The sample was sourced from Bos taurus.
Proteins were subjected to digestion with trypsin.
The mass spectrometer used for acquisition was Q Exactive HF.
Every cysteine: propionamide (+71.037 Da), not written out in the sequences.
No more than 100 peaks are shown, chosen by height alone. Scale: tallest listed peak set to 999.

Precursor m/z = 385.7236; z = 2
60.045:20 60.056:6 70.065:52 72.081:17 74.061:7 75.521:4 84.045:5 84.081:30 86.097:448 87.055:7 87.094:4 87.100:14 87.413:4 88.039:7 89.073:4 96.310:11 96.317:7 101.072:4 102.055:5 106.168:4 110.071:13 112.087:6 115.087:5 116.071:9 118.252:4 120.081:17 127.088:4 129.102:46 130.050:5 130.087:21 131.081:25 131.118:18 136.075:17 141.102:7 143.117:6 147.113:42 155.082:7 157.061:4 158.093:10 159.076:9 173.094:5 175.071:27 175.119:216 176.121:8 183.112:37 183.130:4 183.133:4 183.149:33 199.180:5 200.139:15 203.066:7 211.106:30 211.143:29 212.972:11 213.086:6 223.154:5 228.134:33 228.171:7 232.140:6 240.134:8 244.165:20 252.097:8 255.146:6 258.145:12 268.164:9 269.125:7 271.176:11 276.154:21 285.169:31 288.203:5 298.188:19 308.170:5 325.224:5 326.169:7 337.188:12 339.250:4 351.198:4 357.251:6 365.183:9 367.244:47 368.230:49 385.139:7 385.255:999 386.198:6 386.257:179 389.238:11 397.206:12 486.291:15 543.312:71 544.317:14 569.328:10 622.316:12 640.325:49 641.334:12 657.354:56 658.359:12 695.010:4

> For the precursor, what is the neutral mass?
Neutral mass = 2 × (m/z − 1.00728) = 769.433 Da.

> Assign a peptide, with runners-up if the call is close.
{"LNGPLEK": "99%"}

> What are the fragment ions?
immonium P at 70.065 | immonium E-18 at 84.045 | immonium K-17 at 84.081 | immonium L/I at 86.097 | immonium N at 87.055 | immonium L/I M+1 at 87.100 | immonium E at 102.055 | y1-18 at 129.102 | y1-17 at 130.087 | y1 at 147.113 | int GP at 155.082 | int PL-28 at 183.149 | a2 at 200.139 | b2-17 at 211.106 | int PL at 211.143 | b2 at 228.134 | y2-18 at 258.145 | int GPL at 268.164 | int NGP at 269.125 | y2 at 276.154 | b4-17 at 365.183 | y3 at 389.238 | int GPLE at 397.206 | y4 at 486.291 | y5 at 543.312 | y5 M+1 at 544.317 | y6-17 at 640.325 | y6-17 M+1 at 641.334 | y6 at 657.354 | y6 M+1 at 658.359

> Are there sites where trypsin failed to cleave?
None present.

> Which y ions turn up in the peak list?
y1, y2, y3, y4, y5 and y6.

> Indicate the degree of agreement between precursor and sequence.
Compared with the calculated m/z (385.7240), the error amounts to -1.0 ppm.